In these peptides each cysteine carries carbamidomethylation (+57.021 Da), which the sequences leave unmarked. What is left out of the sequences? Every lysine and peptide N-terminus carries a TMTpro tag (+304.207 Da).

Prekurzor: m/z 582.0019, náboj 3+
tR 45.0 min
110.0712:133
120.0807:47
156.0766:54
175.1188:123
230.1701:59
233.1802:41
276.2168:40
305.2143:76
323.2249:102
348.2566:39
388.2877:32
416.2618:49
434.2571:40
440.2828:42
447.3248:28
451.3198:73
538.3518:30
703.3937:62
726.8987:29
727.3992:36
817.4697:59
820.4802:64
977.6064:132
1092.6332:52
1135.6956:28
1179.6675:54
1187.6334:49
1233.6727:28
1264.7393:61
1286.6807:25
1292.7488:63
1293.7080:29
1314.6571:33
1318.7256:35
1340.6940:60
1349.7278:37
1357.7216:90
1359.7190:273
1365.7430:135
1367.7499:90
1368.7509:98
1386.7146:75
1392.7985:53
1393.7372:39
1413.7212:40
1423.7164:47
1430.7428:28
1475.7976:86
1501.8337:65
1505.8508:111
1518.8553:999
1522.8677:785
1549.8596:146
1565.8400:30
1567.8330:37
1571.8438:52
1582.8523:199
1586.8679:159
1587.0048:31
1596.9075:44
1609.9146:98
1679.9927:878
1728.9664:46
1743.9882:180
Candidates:
1. M[+15.9949]LSDKEQLR [highly likely]
PTMs: oxidation on M1; Formula: C62[13C]14H132N16[15N]4O23S; Calculated mass: 1742.9846 Da; Intensity explained: 14%; Bonds covered: 6 of 8; Protein: Cullin-associated NEDD8-dissociated protein 1 (Cand1, P97536); Neutral mass: 1742.984 Da; Cleavage: one end was not made by the enzyme
What each peak is:
175.1188,y1
305.2143,cleaved tag
416.2618,y3
703.3937,b4-CH4SO
977.6064,y5
1092.6332,y6
1135.6956,b5-CH4SO
1179.6675,y7
1264.7393,b6-CH4SO
1292.7488,y8
1392.7985,b7-CH4SO
1743.9882,parent

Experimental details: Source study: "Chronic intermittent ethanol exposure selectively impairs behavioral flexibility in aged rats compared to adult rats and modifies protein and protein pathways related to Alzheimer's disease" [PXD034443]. The sample was sourced from Rattus norvegicus. Experimental condition: material: hippocampus; time: aged (70 weeks old at start); tmt mix: ethanol gavage and water gavage rats; fraction: 8. Digestion: trypsin. MS used: Q Exactive HF.